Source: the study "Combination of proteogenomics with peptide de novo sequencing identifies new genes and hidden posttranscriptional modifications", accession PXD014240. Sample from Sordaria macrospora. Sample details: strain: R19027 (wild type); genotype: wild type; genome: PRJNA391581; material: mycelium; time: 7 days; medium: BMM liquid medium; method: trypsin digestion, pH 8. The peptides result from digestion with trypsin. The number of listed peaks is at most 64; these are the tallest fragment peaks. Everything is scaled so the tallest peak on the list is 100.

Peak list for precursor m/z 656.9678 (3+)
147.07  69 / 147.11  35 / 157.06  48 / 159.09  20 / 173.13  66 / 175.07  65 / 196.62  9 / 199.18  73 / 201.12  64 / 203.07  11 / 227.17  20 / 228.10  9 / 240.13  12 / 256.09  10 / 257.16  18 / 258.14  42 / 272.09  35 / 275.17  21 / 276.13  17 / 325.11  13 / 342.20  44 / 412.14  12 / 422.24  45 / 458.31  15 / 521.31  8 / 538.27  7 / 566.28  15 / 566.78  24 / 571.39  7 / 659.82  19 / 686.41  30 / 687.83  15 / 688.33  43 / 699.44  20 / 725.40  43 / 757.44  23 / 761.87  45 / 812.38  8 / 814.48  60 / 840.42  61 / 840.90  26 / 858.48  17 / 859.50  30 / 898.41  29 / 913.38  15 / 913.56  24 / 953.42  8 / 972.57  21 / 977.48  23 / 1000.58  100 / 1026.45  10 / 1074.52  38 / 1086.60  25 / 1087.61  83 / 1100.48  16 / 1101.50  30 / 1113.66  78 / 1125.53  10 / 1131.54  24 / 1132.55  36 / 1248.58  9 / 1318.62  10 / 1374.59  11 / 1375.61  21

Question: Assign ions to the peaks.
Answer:
y1	147.11
y2	275.17
y3	422.24
y4	521.31
y6	725.40
y7	840.42
y8	977.48
y9	1074.52
y10	1131.54
y10++	566.28
y12++	687.83
b2	175.07
y2-H2O	257.16
y2-NH3	258.14
b2-H2O	157.06
b3-H2O	272.09
Imm-W	159.09

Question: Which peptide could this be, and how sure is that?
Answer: SSDGTFGWGPHN(deam)GFVFQK, 99%

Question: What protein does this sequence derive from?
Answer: MTHFR SAM-binding regulatory domain-containing protein (SMACR_06582, A0A8S8ZTK8), residues 603 to 620.